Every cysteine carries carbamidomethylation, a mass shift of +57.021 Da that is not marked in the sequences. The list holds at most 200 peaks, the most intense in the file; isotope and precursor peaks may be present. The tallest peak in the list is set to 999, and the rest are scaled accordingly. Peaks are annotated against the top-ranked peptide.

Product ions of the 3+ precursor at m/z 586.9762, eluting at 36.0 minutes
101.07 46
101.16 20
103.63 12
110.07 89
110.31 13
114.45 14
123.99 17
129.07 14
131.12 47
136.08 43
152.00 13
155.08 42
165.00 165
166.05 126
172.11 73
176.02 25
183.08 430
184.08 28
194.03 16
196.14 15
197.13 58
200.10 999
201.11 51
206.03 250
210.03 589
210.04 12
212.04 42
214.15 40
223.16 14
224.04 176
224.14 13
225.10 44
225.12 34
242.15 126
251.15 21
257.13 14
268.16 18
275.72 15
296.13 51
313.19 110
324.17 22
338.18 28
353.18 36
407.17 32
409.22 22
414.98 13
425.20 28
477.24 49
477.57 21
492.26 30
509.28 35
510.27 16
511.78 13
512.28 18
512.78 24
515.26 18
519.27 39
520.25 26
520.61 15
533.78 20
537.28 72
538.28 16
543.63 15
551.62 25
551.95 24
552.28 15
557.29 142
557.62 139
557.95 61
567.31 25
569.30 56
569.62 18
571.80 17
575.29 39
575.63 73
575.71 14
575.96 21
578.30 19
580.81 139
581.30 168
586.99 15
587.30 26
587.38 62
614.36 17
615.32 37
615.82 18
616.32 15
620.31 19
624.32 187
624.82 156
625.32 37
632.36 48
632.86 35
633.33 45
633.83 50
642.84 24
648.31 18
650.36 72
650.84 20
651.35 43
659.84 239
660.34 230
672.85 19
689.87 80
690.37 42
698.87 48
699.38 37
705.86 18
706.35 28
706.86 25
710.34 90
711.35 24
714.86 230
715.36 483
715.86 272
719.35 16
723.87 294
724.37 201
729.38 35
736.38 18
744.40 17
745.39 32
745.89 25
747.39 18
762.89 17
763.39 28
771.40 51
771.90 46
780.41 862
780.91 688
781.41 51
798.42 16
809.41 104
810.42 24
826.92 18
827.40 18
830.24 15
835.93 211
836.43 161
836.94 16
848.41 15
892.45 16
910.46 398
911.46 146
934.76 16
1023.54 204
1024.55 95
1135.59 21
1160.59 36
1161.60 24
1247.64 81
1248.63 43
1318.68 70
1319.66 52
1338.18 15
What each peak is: y3 (425.20); y4 (581.30); y5 (710.34); y6 (809.41); y7 (910.46); y8 (1023.54); y9 2+ (580.81); y10 (1247.64); y10 2+ (624.32); y11 (1318.68); y11 2+ (659.84); y12 2+ (723.87); y13 2+ (780.41); y13 3+ (520.61); b2 (200.10); b3 (313.19); b5 (512.28); y7-H2O (892.45); y9-H2O 2+ (571.80); y10-H2O 2+ (615.32); y11-H2O 2+ (650.84); y12-H2O 2+ (714.86); y12-NH3 2+ (715.36); y13-H2O 2+ (771.40); y14-NH3 2+ (835.93); b2-NH3 (183.08); b7-NH3 (719.35); a2 (172.11); QI-CO internal (214.15); HI-CO internal (223.16); SH internal (225.10); QI internal (242.15); HI internal (251.15); ASH internal (296.13); SHI internal (338.18); ASHI internal (409.22); imm Q (101.07); imm H (110.07); imm Y (136.08); b2-NH3 13C (184.08); b2 13C (201.11); y10-H2O 2+ 13C (615.82); y10-H2O 2+ 13C2 (616.32); y10 2+ 13C (624.82); y10 2+ 13C2 (625.32); y11 2+ 13C (660.34); y5 13C (711.35); y12-NH3 2+ 13C (715.86); y12 2+ 13C (724.37); y13-H2O 2+ 13C (771.90); y13 2+ 13C (780.91); y13 2+ 13C2 (781.41); y6 13C (810.42); y14-NH3 2+ 13C (836.43); y7 13C (911.46); y8 13C (1024.55)
Possible identities:
#1 AQIQASHITVERKDY [almost certain, 99%]
Formula: C76H123N23O25; Monoisotopic mass: 1757.9060 Da; Error: +0.4 ppm; Protein: Neurofilament medium polypeptide (NEFM, P07197); Order not shown by the fragments: A1-Q2, K13-Y15

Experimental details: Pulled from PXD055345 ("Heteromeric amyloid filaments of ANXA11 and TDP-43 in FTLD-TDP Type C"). Species sampled: Homo sapiens. The sample: material: prefrontal cortex, sarkosyl-insoluble filament extract; clinical group: FTLD-TDP type C; extract: sarkosyl-insoluble, chymotrypsin digest; fraction: 2. The proteins underwent chymotrypsin digestion. Acquired on Q Exactive Plus with HCD.